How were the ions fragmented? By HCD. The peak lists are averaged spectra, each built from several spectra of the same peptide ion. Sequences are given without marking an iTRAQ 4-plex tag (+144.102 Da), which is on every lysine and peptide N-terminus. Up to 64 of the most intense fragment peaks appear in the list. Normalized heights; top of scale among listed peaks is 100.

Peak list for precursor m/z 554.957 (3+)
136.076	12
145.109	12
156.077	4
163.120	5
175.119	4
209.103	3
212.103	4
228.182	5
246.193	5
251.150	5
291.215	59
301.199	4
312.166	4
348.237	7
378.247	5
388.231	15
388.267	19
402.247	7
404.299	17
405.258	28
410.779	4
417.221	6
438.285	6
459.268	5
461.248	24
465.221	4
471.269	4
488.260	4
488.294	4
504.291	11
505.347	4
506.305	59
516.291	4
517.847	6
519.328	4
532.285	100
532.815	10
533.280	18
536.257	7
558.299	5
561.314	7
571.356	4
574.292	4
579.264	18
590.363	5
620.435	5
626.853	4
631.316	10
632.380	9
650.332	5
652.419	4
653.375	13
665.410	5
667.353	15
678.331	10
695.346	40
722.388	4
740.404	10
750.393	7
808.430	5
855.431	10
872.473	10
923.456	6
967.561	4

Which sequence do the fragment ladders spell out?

The precursor at m/z 554.957, charge 3+, has a neutral mass of 1661.849 Da.

y series (read from the C-terminus; start 19.018, water plus a proton):
y1 291.215: +272.197 = K(+144.10)
y2 405.258: +114.043 = N
y3 506.305: +101.047 = T
y4 653.375: +147.070 = F
y5 740.404: +87.029 = S
y6 855.431: +115.027 = D
Interval from the last y ion to the full peptide (MH+): 807.43 = an open gap

We read the b series from the N-terminus, starting from a proton (1.007):
b 461.248: +460.241 = an open gap
b 532.285: +71.037 = A
b 695.346: +163.061 = Y
b 808.430: +113.084 = L/I
b 923.456: +115.026 = D

The steps fix <gap 460.241>AYLDSFTNK, where a mass stands for residues that they leave open. Any L could be I.

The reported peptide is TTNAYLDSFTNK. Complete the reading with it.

The gap of 460.241 is [iTRAQ4plex]-TTN, calculated 460.240.
Total: 1661.850 Da calculated, 1661.849 Da from the precursor.

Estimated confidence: 99%
Annotated peaks: 136.08 (immonium Y), 145.11 (tag ion), 291.22 (y1), 388.23 (y2-17), 405.26 (y2), 461.25 (b3), 488.29 (y3-18), 504.29 (a4), 506.31 (y3), 532.29 (b4), 533.28 (b4 13C), 653.38 (y4), 667.35 (a5), 695.35 (b5), 722.39 (y5-18), 740.40 (y5), 808.43 (b6), 855.43 (y6), 923.46 (b7)